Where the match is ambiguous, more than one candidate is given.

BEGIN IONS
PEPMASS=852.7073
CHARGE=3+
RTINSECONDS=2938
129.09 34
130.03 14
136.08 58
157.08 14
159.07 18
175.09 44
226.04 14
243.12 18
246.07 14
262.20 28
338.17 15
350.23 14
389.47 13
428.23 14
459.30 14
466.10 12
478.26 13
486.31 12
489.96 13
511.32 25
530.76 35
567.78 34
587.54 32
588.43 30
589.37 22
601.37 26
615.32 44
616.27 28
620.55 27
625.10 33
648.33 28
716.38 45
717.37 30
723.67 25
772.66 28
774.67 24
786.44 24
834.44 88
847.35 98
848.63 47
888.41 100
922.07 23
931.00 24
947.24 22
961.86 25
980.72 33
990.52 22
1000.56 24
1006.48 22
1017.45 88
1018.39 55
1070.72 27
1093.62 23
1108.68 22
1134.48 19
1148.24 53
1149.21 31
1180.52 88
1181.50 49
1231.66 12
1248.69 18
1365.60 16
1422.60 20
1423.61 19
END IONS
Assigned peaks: immonium Y (136.08), y1-H2O (157.08), immonium W (159.07), y1 (175.09), y2 (338.17), b3 (350.23), b7^2 (389.47), b4 (478.26), b10^2 (567.78), y4 (615.32), b12^2 (625.10), b6 (648.33), y6 (888.41), b9 (1006.48), y7 (1017.45), y7 isotope (1018.39), b10 (1134.48), y8 (1180.52), y8 isotope (1181.50), b12 (1248.69), y10 (1365.60), y11 (1422.60), y11 isotope (1423.61)
Sequence: YGEKGLEDNQGGQYESWNYYR
Match confidence: confident
Molecular formula: C113H154N30O39; Calculated monoisotopic mass: 2555.0989 Da; Error: +0.4 ppm; Matched intensity: 42%; Bonds covered: 14 of 20; Source protein: DnaJ homolog subfamily C member 10 (DNAJC10, Q8IXB1); Protein positions: 99-119; Species: Homo sapiens; Precursor neutral mass: 2555.100 Da; Order not shown by the fragments: Y1-E3, G5-L6, D8-N9, S16-W17, N18-Y19

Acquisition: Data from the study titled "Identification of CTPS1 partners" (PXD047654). Organism: Homo sapiens. Recorded for this sample: strain: HEK293T; material: cells; extract: GFP-Trap immunoprecipitate, on-bead tryptic digest. The digestion used trypsin. For these measurements the instrument was Orbitrap Fusion and fragmentation was done by HCD. Fragments were measured at unit resolution, so match them within 0.5 m/z.